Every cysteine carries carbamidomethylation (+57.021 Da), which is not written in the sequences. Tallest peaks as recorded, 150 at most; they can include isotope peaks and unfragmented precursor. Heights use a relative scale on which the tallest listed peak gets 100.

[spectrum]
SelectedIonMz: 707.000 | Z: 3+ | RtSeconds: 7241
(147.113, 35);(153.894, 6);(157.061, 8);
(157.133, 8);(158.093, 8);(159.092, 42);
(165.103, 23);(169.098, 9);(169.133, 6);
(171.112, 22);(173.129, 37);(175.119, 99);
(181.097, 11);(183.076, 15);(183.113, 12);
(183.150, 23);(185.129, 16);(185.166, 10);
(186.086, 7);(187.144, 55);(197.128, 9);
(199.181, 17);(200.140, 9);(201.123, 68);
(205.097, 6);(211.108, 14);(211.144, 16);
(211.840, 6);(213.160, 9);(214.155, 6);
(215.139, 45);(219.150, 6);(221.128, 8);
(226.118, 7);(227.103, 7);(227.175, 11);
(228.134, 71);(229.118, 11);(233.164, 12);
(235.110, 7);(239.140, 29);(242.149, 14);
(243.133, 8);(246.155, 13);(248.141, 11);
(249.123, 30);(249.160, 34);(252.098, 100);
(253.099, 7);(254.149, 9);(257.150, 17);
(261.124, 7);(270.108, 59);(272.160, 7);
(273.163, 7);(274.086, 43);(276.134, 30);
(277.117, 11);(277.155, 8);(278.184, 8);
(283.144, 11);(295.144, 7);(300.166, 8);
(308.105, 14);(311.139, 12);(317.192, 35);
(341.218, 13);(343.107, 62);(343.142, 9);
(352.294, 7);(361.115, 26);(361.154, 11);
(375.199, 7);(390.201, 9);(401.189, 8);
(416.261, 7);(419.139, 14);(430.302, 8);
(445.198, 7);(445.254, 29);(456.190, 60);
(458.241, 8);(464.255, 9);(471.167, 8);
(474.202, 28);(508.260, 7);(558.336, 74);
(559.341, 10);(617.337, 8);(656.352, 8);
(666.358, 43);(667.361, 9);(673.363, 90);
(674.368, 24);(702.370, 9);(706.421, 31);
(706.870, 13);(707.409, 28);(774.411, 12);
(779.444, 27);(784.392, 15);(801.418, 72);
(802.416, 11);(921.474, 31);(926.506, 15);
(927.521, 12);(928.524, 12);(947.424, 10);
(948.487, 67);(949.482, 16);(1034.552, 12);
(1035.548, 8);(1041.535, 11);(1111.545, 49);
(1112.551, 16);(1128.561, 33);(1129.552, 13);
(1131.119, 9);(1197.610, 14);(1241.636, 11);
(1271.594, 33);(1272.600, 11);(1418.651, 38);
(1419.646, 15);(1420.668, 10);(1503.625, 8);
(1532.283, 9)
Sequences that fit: {"(ac)-ACSIVQFCYFQDLQAAR": "near certain"}
PTMs: acetylation on the N-terminus; Bond coverage: 14 of 16; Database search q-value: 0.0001; Taxon: Homo sapiens; Measured neutral mass: 2117.978 Da
Peak annotations: 158.09 [y1-NH3], 175.12 [y1], 246.16 [y2], 274.09 [b2], 300.17 [y3-NH3], 317.19 [y3], 341.22 [int. IVQ], 343.11 [b3-H2O], 343.14 [int. CSI-H2O], 361.12 [b3], 361.15 [int. CSI], 445.25 [y4], 456.19 [b4-H2O], 471.17 [int. FCY], 474.20 [b4], 558.34 [y5], 559.34 [y5 iso1], 673.36 [y6], 674.37 [y6 iso1], 784.39 [y7-NH3], 801.42 [y7], 802.42 [y7 iso1], 948.49 [y8], 949.48 [y8 iso1], 1111.55 [y9], 1112.55 [y9 iso1], 1271.59 [y10], 1272.60 [y10 iso1], 1418.65 [y11], 1419.65 [y11 iso1]

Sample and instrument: The sample analysed here came from Homo sapiens. Experimental condition: strain: VM-CUB-1; material: cultured cells; genotype: empty vector control; health: urothelial carcinoma; medium: DMEM GlutaMAX with 10% fetal calf serum. The enzyme used for digestion was trypsin. Instrument: Q Exactive; fragmentation: HCD.